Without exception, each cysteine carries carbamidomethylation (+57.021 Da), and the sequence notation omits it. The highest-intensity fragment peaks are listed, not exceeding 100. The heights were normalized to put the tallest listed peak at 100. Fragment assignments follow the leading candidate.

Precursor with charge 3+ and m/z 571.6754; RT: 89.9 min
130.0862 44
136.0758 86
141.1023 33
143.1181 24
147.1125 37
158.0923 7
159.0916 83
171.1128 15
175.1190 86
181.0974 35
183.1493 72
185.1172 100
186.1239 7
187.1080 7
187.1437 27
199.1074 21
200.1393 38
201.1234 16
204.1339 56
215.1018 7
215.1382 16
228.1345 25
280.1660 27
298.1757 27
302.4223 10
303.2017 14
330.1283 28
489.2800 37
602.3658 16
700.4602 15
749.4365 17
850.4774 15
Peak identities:
  147.11 y1 +K
  204.13 y2 +G
  303.20 y3 +V
  489.28 y4 +W
  602.37 y5 +L
  749.44 y6 +F
  850.48 y7 +T
  200.14 b2 +AK
  130.09 y1-NH3
  186.12 y2-H2O
  187.11 y2-NH3
  280.17 b3-NH3
  298.18 int. PTV
  159.09 imm. W
Call: AKPTVVGPLTFLWVGK, probability 99%
Formula: C84H133N19O19
Precursor mass error: +1.1 ppm
Cleavages seen: 8 of 15
Neutral mass: 1712.004 Da
Residues the ladder does not order: A1-K2, P3-L9

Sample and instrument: Proteins were proteolysed with trypsin. Mass spectrometer used: Q Exactive.